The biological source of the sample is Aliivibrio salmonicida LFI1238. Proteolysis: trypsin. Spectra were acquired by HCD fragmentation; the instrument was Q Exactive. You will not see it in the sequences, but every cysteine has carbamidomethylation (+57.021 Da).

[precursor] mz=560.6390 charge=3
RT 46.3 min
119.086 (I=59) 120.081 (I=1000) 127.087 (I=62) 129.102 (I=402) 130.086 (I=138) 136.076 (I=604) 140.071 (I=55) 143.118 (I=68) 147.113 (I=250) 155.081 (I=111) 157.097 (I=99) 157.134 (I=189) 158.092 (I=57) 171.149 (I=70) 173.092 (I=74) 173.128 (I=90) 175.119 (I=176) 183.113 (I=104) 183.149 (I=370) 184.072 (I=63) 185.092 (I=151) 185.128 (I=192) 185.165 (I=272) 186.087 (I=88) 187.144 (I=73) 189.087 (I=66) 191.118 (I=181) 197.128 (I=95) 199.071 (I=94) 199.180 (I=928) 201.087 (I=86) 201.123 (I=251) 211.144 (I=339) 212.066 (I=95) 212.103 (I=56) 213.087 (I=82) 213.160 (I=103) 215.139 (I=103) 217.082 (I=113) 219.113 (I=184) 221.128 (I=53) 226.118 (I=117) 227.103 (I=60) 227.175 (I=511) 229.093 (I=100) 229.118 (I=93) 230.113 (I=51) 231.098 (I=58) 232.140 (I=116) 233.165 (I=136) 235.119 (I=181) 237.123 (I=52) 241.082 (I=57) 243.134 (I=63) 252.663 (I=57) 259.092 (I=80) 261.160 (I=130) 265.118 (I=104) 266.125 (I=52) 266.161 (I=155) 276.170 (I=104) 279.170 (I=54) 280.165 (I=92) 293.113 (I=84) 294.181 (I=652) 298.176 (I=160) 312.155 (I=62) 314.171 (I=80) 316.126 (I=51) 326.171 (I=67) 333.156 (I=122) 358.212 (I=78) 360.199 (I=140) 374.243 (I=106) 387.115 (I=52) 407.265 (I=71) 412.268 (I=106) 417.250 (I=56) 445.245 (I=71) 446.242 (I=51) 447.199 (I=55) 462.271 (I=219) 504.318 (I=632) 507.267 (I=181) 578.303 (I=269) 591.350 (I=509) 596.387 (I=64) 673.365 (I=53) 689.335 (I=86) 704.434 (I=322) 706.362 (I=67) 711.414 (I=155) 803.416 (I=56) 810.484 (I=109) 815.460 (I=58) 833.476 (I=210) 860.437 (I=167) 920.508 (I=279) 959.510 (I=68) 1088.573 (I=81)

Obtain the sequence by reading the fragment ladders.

The precursor at m/z 560.6390 with charge 3+ has a neutral mass of 1678.895 Da.

The y ladder begins at 19.018 (water plus a proton) and is read from the C-terminus:
y1 147.113: +128.095 = K
y2 294.181: +147.068 = F
y3 407.265: +113.084 = L/I
y4 504.318: +97.053 = P
y5 591.350: +87.032 = S
y6 704.434: +113.084 = L/I
y7 833.476: +129.042 = E
y8 920.508: +87.032 = S
Spacing between the final y ion and MH+: 759.39 = a gap of unknown composition

The b-ion series, read from the N-terminus, with a start of 1.007 (one proton):
b2 227.175: +226.168 = tentatively L/I + L/I
b3 374.243: +147.068 = F
b(n) 673.365: +299.122 = a gap of unknown composition

Across the two ladders, b 673.365 to the complement of y 920.508: 87.04 = S

The steps fix [226.168]F[299.122]SSELSPLFK, where a mass stands for residues that they leave open. Read L as L or I.

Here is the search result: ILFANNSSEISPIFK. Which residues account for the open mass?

Gap 226.168 -> IL (226.168)
Gap 299.122 -> ANN (299.123)
The whole peptide comes to 1678.893 Da, against 1678.895 measured.

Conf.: secure
Annotation: {"imm(F)": 120.081, "y1-H2O": 129.102, "y1-NH3": 130.086, "y1": 147.113, "a2": 199.180, "b2": 227.175, "y4^2": 252.663, "y2-H2O": 276.170, "internal ISP-H2O": 280.165, "y2": 294.181, "internal ISP": 298.176, "internal NNS": 316.126, "internal FAN": 333.156, "internal PIF": 358.212, "b3": 374.243, "y3": 407.265, "internal SPIF": 445.245, "internal LFAN": 446.242, "internal FANN": 447.199, "y4": 504.318, "y5": 591.350, "b6": 673.365, "y6": 704.434, "y7-H2O": 815.460, "y7": 833.476, "y8": 920.508}